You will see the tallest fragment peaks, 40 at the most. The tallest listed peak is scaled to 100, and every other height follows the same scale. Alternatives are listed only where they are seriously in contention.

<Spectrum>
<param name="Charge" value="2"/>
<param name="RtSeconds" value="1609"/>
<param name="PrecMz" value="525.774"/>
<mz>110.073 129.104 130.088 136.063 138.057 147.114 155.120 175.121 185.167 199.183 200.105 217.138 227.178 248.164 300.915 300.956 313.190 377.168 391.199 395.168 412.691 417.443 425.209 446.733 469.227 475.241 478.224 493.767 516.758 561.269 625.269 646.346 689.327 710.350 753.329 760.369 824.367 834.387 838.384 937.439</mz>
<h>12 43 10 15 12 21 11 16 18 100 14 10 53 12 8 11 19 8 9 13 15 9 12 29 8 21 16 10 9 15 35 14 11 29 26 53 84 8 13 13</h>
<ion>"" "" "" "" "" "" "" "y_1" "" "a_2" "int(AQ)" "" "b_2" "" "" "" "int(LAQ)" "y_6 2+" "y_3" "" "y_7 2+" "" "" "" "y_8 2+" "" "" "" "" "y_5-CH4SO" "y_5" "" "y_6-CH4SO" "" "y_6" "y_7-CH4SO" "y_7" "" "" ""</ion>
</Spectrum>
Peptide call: LLAQM(+15.99)SSER (confidence 99%)
Bonds covered: 6 of 8
Protein: Metaphase chromosome protein 1 (C122C_1008, A0A9Q3SXT5)
Residues: 344-352
Protein's organism: Leuconostoc gasicomitatum
Precursor neutral mass: 1049.533 Da

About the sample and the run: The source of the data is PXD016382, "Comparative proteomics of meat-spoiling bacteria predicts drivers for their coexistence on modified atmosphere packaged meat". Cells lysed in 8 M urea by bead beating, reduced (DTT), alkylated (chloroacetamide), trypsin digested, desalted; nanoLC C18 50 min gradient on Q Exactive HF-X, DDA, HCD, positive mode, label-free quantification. Experimental condition: material: bacterial cells; medium: meat simulation medium; time: exponential growth phase. The digest was prepared with trypsin. Instrument: Q Exactive HF-X; fragmentation: HCD.